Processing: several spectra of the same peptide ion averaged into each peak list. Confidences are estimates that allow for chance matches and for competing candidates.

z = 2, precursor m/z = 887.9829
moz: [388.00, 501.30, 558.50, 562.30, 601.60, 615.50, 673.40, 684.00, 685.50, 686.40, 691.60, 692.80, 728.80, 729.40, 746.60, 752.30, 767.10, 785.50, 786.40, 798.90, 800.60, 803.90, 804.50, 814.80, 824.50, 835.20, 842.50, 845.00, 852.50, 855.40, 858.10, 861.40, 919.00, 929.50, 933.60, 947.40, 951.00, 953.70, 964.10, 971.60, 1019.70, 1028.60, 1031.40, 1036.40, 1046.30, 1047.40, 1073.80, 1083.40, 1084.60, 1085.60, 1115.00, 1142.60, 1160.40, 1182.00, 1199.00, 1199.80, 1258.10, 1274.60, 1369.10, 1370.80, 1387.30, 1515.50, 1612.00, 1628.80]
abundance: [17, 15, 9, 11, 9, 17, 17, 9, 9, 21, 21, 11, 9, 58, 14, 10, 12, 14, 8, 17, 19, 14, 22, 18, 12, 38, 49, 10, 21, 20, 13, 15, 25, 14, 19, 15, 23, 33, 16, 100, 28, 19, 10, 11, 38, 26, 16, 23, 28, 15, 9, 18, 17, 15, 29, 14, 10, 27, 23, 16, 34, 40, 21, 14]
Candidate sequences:
1. FVSELDIELNNIQLK (confidence 0.99)
Modifications: none
Elemental formula: C80H131N19O26
Theoretical neutral mass: 1773.9513 Da
Bond coverage: 9 of 14
Protein: t-SNARE affecting a late Golgi compartment protein 1 (tlg1, Q9HGN3)
Residues: 82-96
Protein's organism: Schizosaccharomyces pombe
Order not shown by the fragments: F1-D6
Peaks accounted for: 388.00 y3, 501.30 y4, 615.50 y5, 673.40 b6-18, 729.40 y6, 804.50 b7, 842.50 y7, 933.60 b8, 971.60 y8, 1028.60 b9-18, 1046.30 b9, 1047.40 b9+i, 1084.60 y9, 1085.60 y9+i, 1142.60 b10-18, 1160.40 b10, 1274.60 b11, 1370.80 b12-17, 1515.50 b13, 1628.80 b14

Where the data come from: Source organism: Schizosaccharomyces pombe. Acquired with CID fragmentation. Fragment masses are of low resolution, good to about 0.5 m/z.